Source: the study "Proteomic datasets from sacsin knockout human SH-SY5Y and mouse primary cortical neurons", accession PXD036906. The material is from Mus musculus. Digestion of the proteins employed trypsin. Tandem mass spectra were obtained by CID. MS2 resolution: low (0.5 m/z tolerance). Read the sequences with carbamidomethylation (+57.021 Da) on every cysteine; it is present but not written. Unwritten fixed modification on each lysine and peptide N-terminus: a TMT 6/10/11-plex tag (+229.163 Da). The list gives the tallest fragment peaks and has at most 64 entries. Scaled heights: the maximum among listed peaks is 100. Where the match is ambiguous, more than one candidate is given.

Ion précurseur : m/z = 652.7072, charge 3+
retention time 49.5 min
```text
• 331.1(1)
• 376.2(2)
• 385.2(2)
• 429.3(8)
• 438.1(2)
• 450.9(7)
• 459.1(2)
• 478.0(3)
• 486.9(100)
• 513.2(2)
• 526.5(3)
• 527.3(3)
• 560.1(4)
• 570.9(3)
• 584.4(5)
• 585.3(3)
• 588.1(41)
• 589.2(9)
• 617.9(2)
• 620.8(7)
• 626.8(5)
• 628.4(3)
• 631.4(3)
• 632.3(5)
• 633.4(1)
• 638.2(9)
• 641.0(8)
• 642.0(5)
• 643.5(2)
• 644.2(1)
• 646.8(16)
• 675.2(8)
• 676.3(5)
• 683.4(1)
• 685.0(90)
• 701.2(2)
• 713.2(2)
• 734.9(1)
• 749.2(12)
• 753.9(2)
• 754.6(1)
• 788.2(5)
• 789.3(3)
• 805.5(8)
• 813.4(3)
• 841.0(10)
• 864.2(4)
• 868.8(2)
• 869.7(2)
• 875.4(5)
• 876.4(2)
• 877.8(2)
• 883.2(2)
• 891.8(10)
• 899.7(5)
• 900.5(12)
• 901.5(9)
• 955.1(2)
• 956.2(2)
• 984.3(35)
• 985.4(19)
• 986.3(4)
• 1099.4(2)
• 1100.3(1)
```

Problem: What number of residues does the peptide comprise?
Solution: It has 16 residues.

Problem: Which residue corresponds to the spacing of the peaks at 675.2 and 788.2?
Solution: The observed gap, 113.0, agrees with the residue mass of leucine or isoleucine (L/I), 113.1.

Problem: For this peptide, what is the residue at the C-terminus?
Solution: Arginine [R].

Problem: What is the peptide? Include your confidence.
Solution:
1. TQELRDPVLSGAIATR: 99%

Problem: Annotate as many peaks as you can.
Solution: {"y(7)": 675.2, "y(8)": 788.2, "y(10)": 984.3, "y(11)": 1099.4, "y(12)++": 628.4, "y(15)++": 813.4, "b(6)++": 486.9, "b(11)++": 713.2, "b(13)++": 805.5, "b(14)++": 841.0, "b(15)++": 891.8, "b(9)-H2O++": 632.3, "a(3)": 560.1, "y(6) or b(3)": 588.1, "y(13)++ or b(10)++": 685.0, "y(14)++ or b(12)++": 749.2, "prec-H2O+++": 646.8, "y(7) 13C": 676.3, "y(8) 13C": 789.3, "y(10) 13C": 985.4, "y(11) 13C": 1100.3}

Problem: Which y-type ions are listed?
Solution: y7, y8, y10, y11, y12 and y15.

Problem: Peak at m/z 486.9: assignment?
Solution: m/z 486.9 is assigned as b(6)++, that is, the first 6 residues (TQELRD), charge 2+.

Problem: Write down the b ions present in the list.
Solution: b6, b11, b13, b14 and b15.

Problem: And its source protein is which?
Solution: Choline/ethanolamine kinase (Chkb, O55229), residues 155 to 170.